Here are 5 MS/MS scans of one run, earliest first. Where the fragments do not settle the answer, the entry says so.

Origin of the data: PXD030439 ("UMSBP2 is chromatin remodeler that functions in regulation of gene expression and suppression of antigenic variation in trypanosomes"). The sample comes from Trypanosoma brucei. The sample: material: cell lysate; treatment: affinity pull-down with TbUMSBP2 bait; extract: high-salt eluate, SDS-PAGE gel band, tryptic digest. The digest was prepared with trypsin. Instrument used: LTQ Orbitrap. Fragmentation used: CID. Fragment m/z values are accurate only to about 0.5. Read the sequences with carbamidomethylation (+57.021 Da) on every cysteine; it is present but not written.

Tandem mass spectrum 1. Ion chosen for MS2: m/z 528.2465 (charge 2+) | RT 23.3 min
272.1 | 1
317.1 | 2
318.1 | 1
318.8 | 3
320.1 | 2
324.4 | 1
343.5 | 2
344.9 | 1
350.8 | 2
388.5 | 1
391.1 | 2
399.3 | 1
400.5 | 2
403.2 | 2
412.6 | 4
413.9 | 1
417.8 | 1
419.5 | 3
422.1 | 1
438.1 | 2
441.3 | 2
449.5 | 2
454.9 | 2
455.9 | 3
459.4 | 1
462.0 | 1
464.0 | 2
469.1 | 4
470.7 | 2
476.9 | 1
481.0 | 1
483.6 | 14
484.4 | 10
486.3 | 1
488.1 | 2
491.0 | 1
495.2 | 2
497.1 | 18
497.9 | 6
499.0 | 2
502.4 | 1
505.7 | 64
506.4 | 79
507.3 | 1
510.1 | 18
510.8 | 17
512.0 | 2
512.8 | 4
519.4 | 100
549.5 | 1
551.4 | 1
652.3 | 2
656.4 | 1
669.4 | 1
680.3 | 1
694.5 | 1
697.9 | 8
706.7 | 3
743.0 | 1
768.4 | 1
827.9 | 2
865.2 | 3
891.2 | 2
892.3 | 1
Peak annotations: none made
Putative IDs: unknown

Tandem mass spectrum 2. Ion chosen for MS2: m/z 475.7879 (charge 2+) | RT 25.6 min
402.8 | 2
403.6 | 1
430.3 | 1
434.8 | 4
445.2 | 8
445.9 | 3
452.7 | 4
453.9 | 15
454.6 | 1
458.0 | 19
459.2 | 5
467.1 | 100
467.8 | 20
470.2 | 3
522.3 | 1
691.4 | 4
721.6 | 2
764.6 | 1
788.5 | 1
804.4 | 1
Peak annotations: none made
Putative IDs: unassigned

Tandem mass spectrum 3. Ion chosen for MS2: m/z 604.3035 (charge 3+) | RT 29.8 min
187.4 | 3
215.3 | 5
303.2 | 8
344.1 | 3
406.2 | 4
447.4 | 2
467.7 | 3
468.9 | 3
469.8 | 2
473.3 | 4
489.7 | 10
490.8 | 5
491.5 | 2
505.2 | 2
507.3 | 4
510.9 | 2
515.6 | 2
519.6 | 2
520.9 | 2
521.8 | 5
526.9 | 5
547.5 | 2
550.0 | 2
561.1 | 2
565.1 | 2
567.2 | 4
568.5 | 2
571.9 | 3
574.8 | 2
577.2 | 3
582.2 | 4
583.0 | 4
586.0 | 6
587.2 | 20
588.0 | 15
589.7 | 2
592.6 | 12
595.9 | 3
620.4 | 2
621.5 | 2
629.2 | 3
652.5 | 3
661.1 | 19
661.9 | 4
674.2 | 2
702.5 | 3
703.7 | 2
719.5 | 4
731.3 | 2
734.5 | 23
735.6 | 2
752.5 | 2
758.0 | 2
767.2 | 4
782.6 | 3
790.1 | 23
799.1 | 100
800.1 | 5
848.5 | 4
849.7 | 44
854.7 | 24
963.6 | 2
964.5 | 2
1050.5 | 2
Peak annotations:
215.3 → b2
303.2 → y2
344.1 → b3
587.2 → y10^2+
661.1 → y11^2+
734.5 → y12^2+
790.1 → y13-18^2+
799.1 → y13^2+
849.7 → y14^2+
Putative IDs:
1. ITEFM[Oxidation]PLDTVTEDKR (99%)
Intensity explained: 54%
Order not fixed by the main ion series: P6-D13, K14-R15

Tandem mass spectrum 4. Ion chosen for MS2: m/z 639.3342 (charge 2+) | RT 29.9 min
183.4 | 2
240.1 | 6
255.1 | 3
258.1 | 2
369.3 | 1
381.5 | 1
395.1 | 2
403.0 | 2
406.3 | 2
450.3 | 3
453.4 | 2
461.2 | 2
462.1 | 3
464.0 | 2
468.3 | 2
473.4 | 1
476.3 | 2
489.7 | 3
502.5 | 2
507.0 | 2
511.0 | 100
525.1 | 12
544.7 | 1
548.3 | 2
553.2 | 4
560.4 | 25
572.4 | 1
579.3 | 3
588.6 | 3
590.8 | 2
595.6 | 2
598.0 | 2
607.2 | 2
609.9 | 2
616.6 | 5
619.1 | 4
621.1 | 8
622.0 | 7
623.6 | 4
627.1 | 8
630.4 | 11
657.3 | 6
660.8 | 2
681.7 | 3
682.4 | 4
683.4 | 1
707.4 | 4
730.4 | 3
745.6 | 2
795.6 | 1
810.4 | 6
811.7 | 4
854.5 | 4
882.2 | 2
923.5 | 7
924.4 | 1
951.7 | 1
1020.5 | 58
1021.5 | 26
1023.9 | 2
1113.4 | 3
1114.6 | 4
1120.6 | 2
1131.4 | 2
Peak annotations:
240.1 → b3-18
258.1 → b3
450.3 → b5-18
468.3 → b5
511.0 → y8^2+
553.2 → y4
560.4 → y9^2+
579.3 → b6-17
630.4 → parent-18^2+
682.4 → y5
683.4 → y5 M+1
707.4 → b7-18
810.4 → y6
854.5 → b8-18
923.5 → y7
924.4 → y7 M+1
1020.5 → y8
1021.5 → y8 M+1
1114.6 → b10-17
1131.4 → b10
Putative IDs:
1. ASVPIQEFCVK (99%)
Intensity explained: 69%
Order not fixed by the main ion series: A1-S2, F8-V10

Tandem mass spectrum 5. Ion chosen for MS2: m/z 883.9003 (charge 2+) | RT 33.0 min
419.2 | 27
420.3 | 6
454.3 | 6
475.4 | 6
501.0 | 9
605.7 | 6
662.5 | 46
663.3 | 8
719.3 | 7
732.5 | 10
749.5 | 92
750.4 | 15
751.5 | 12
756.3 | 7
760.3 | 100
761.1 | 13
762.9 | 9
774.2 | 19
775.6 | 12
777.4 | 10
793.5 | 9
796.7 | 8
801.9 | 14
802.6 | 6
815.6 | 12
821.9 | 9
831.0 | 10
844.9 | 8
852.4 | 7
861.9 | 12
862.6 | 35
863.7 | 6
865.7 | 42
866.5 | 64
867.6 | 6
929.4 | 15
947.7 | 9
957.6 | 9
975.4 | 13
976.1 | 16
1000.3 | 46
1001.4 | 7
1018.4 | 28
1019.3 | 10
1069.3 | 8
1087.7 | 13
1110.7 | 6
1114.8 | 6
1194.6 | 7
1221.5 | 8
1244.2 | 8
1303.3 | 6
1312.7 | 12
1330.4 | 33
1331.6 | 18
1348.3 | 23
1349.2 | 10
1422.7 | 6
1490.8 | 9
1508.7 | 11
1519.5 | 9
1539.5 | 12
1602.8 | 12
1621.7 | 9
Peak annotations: none made
Putative IDs: no reliable match